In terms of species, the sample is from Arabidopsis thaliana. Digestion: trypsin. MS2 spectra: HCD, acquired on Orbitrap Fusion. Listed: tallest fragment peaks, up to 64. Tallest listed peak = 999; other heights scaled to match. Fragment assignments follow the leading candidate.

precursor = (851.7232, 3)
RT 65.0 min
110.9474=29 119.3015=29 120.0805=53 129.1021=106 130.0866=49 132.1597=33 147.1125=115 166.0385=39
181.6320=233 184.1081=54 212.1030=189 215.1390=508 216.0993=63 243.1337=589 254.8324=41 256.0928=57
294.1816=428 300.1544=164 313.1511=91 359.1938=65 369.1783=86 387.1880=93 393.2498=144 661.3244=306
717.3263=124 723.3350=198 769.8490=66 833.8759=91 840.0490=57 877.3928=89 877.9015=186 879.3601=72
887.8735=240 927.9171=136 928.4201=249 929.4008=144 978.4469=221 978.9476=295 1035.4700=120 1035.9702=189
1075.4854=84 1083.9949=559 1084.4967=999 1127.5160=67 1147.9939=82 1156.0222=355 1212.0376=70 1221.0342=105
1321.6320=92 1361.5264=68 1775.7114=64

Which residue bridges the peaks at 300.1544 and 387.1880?
The interval measures 87.0336 and matches serine (S), residue mass 87.0320.

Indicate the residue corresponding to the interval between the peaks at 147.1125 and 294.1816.
The distance between the peaks is 147.0691, which fits the residue mass of phenylalanine (F), 147.0684.

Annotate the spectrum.
y1: 147.1125
y2: 294.1816
y3: 393.2498
y11: 1321.6320
y11++: 661.3244
y14++: 833.8759
y15++: 877.3928
y16++: 927.9171
y17++: 978.4469
y18++: 1035.4700
y19++: 1083.9949
y20++: 1127.5160
y21++: 1156.0222
b2: 243.1337
b3: 300.1544
b4: 387.1880
y1-H2O: 129.1021
y1-NH3: 130.0866
y19-NH3++: 1075.4854
y22-NH3++: 1212.0376
b4-H2O: 369.1783
a2: 215.1390
a4: 359.1938
internal PN-CO: 184.1081
internal PN: 212.1030
internal NT: 216.0993
internal PNT: 313.1511
Imm-F: 120.0805
y15++ M+1: 877.9015
y16++ M+1: 928.4201
y17++ M+1: 978.9476
y18++ M+1: 1035.9702
y19++ M+1: 1084.4967

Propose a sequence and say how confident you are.
LEGSPNTTSETDLRDDENADVFK
Est. probability: 99%

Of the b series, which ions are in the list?
b2, b3 and b4.

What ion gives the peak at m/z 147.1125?
That's y1 at m/z 147.1125, in other words the last residue (K), charge 1+.

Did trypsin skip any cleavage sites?
Number missed: 1, directly after R14.